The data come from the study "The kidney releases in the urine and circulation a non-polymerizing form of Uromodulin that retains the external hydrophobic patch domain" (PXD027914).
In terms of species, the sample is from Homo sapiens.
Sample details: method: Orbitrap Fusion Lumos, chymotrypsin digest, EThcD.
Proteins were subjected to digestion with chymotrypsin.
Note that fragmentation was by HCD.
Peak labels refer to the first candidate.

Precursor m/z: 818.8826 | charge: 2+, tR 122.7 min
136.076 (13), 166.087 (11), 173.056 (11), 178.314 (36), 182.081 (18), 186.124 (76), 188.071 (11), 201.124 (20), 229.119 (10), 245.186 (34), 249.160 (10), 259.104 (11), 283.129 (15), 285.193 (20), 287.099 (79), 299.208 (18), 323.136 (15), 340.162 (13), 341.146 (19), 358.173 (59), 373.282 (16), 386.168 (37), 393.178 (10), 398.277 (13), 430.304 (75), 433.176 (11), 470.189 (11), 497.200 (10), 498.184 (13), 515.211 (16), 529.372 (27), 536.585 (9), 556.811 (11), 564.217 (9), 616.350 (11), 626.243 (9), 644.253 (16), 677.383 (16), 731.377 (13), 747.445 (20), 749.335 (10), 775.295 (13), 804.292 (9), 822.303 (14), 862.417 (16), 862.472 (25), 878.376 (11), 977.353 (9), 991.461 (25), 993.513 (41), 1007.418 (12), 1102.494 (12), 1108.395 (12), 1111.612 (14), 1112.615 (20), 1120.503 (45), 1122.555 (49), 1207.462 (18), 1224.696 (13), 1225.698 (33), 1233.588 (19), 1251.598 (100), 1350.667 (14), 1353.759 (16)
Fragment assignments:
ion	m/z
y2 +IL	245.186
y3 +K	373.282
y4 +G	430.304
y5 +V	529.372
y7 +SM	747.445
y8 +D	862.472
y9 +M	993.513
y10 +E	1122.555
y11 +E	1251.598
y12 +V	1350.667
b2 +GD	173.056
b3 +N	287.099
b4 +V	386.168
b5 +E	515.211
b6 +E	644.253
b7 +M	775.295
b9 +DS	977.353
b10 +M	1108.395
b11 +V	1207.462
y11-H2O	1233.588
b5-H2O	497.200
b5-NH3	498.184
b6-H2O	626.243
a3	259.104
a4	358.173
int. GK	186.124
int. VE-CO	201.124
int. VE	229.119
int. VGK	285.193
int. GKI	299.208
int. VGKI	398.277
int. DSMV	433.176
Candidate: GDNVEEMDSMVGKIL
ID confidence: 99%
PTMs: none | Molecular formula: C67H113N17O26S2 | Explained intensity: 64% | Cleavages seen: 12 of 14 | Residues whose order the peaks leave open: G1-D2